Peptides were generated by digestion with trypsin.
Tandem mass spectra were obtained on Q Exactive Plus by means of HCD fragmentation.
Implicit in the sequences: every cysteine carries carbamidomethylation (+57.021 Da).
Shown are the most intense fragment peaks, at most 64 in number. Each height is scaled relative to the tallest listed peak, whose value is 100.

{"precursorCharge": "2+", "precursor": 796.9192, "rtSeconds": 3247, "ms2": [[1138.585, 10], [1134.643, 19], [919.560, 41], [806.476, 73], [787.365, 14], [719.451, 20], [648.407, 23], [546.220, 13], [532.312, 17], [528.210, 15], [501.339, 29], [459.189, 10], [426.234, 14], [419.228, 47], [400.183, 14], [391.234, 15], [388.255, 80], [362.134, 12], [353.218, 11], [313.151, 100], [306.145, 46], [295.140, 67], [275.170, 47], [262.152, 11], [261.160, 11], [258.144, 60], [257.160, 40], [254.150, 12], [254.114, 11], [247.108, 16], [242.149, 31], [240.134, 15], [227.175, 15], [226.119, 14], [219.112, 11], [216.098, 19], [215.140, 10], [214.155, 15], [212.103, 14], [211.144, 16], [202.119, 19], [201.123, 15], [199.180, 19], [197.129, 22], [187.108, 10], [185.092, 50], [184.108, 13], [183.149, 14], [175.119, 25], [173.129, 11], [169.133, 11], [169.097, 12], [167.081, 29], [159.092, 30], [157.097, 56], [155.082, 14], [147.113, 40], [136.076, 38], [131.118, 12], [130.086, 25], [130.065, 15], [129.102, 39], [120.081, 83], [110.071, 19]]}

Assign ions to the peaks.
m/z 120.08: immonium F
m/z 129.10: y1-H2O
m/z 130.09: y1-NH3
m/z 136.08: immonium Y
m/z 147.11: y1
m/z 247.11: a2
m/z 257.16: y2-H2O
m/z 258.14: y2-NH3
m/z 275.17: y2
m/z 295.14: PSQ-H2O internal
m/z 306.15: SAF internal
m/z 313.15: PSQ internal
m/z 362.13: b3
m/z 388.26: y3
m/z 400.18: SPSQ internal
m/z 419.23: ISAF internal
m/z 426.23: PSQI internal
m/z 459.19: b4
m/z 501.34: y4
m/z 528.21: b5-H2O
m/z 546.22: b5
m/z 648.41: y5
m/z 719.45: y6
m/z 787.37: b7
m/z 806.48: y7
m/z 919.56: y8
m/z 1134.64: y10

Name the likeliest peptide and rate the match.
[Gln->pyro-Glu]-QYSPSQISAFILQK, probability 0.99